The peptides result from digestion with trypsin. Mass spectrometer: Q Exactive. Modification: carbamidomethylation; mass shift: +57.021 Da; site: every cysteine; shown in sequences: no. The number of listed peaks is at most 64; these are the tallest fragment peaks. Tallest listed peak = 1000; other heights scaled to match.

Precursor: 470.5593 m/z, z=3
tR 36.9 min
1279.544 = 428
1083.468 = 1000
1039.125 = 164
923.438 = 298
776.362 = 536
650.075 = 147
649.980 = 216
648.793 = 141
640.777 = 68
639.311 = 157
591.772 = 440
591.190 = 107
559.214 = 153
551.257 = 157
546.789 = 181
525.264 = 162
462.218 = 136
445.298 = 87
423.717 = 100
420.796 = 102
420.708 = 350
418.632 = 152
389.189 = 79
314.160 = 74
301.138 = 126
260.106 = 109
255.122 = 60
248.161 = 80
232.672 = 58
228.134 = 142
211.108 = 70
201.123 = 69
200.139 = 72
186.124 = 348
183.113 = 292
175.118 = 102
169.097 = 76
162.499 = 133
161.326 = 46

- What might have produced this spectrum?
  {"LNVCFHNYNTK": "firm"}

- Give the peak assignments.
  248.161 (y2) | 525.264 (y4) | 639.311 (y5) | 776.362 (y6) | 923.438 (y7) | 462.218 (y7^2) | 1083.468 (y8) | 591.772 (y9^2) | 648.793 (y10^2) | 228.134 (b2) | 1279.544 (y10-NH3) | 211.108 (b2-NH3) | 200.139 (a2) | 260.106 (int. VC)

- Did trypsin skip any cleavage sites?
  No site was missed.

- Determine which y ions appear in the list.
  y2, y4, y5, y6, y7, y8, y9 and y10.

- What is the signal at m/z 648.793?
  m/z 648.793 represents y10^2, namely the last 10 residues (NVCFHNYNTK), charge 2+.

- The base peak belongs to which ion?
  The peak at m/z 1083.468 is the ion y8, which here means the last 8 residues (CFHNYNTK), charge 1+.